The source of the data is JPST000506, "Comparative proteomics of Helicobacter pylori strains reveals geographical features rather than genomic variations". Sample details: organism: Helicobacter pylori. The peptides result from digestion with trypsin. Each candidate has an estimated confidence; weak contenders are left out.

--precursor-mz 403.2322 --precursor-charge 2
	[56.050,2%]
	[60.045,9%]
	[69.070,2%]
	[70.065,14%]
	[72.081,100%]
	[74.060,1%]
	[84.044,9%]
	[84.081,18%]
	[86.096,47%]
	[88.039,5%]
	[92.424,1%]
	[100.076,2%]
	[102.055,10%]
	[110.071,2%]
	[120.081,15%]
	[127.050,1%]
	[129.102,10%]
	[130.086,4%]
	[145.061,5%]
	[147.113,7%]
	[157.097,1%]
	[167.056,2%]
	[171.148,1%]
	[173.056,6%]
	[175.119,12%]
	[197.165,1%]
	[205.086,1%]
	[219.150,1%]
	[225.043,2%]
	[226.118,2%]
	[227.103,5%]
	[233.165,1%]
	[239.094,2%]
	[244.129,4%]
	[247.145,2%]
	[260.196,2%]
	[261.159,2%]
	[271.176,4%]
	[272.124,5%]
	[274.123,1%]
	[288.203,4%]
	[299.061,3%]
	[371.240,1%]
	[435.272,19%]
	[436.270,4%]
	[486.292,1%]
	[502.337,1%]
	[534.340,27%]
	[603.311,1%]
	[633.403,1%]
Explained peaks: 175.119: y1, 288.203: y2, 435.272: y3, 534.340: y4, 633.403: y5, 173.056: b2, 272.124: b3, 271.176: y2-NH3, 88.039: a1, 145.061: a2, 244.129: a3, 129.102: int GV-CO, 157.097: int GV, 219.150: int VF-CO, 233.165: int FL-CO, 247.145: int VF, 261.159: int FL, 72.081: imm V, 86.096: imm L/I, 120.081: imm F
Call: DGVVFLR (prob. 0.99)
Modifications: none | Theoretical neutral mass: 804.4494 Da | Bonds covered: 5 of 6 | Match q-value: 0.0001 | Precursor neutral mass: 804.450 Da | Residues whose order the peaks leave open: D1-G2